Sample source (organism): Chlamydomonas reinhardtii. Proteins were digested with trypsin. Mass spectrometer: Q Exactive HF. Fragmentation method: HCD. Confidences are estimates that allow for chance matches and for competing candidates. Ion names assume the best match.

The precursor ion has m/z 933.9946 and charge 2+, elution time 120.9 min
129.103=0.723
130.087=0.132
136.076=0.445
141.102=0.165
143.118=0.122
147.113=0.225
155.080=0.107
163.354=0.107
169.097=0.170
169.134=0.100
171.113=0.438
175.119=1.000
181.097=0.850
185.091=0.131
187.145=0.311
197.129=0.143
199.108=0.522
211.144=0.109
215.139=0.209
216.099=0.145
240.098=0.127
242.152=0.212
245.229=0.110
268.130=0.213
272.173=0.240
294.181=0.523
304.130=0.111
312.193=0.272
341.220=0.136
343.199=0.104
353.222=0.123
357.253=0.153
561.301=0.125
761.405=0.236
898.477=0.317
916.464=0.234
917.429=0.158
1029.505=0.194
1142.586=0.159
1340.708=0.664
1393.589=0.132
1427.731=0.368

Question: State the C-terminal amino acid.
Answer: Arginine, R.

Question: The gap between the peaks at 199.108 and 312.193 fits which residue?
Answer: The gap comes to 113.085. The residue that fits is leucine or isoleucine (L/I), residue mass 113.084.

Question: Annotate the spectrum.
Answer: 175.119 (y1) | 181.097 (b2-H2O) | 1340.708 (y12) | 294.181 (b3-H2O) | 199.108 (b2) | 171.113 (a2) | 1427.731 (y13) | 898.477 (y8) | 187.145 (internal-TL-CO) | 312.193 (b3) | 761.405 (y7) | 242.152 (internal-LQ) | 215.139 (internal-TL) | 1029.505 (y9) | 1142.586 (y10) | 216.099 (internal-QS) | 197.129 (internal-TL-H2O) | 185.091 (internal-SP) | 561.301 (y5) | 343.199 (internal-TLQ)

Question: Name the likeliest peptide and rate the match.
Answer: PTLQSPTLMHSLGTLDR
Confidence in the match: high, 99%

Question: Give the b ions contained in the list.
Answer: b2 and b3.

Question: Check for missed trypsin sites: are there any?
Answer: No, none.

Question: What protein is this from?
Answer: Dynein, 78 kDa intermediate chain, flagellar outer arm (ODA9, Q39578), residues 249 to 265 (shared; other genes: 1).

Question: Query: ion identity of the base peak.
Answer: The identity of the m/z 175.119 peak is y1: the last residue (R), charge 1+.